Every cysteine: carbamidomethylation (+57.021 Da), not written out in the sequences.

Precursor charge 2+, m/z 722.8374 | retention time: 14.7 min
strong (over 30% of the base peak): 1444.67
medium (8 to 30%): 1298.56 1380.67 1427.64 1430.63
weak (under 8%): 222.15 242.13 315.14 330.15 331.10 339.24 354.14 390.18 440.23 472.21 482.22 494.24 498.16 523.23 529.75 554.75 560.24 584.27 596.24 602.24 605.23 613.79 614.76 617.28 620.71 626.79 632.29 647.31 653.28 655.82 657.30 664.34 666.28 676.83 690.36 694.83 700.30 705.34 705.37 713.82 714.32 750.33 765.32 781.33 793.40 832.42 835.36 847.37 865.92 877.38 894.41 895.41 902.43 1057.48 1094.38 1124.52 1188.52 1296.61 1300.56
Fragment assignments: y5+ = 653.28; y6+ = 781.33; y7+ = 894.41; y8+ = 1057.48; y9+ = 1188.52; b5+ = 664.34; b9++ = 584.27; b10+ = 1298.56; y7-NH3+ = 877.38; y9-CH4SO+ = 1124.52; b5-NH3+ = 647.31; prec-NH3++ = 714.32; prec+ = 1444.67
Top hit: KQMYLQM[+15.9949]NNMK 0.80; KQMYLQMNNM[+15.9949]K 0.10
Localization is not certain.

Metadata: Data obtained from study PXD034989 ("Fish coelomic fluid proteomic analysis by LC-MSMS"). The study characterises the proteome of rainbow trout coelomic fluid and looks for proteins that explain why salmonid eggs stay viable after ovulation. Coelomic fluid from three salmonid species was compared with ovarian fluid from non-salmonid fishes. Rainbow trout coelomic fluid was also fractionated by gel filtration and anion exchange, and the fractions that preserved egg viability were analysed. The peptides result from digestion with trypsin. Tandem mass spectra were obtained on timsTOF Pro.